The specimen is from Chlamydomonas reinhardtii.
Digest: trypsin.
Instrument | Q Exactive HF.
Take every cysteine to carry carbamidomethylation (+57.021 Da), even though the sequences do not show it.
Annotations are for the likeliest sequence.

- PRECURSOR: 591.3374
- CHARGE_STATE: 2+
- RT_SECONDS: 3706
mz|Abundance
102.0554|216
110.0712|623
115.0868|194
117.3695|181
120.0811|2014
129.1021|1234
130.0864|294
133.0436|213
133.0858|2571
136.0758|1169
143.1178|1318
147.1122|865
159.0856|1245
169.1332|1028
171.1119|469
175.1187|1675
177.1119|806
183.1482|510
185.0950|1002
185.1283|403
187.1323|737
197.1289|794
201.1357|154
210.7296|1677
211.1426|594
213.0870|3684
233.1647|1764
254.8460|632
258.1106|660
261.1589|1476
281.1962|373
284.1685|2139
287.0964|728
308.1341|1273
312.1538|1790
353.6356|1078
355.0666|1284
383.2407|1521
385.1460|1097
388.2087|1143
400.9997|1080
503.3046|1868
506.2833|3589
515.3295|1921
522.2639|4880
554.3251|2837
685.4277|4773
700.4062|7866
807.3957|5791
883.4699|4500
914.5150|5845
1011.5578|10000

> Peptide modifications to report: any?
Negative.

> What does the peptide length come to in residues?
11 residues long.

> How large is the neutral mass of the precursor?
It is 1180.660 Da, since (m/z − 1.00728) × 2 gives that value.

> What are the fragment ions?
147.1122 = y1 +K, 284.1685 = y2 +H, 383.2407 = y3 +V, 700.4062 = y6 +FGL, 914.5150 = y8 +DV, 1011.5578 = y9 +P, 506.2833 = y9 2+, 171.1119 = b2 +GL, 129.1021 = y1-H2O, 130.0864 = y1-NH3, 143.1178 = a2, 312.1538 = internal PDV, 110.0712 = Imm-H, 120.0811 = Imm-F

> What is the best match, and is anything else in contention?
GLPDVFGLVHK
Confidence in the match: 99%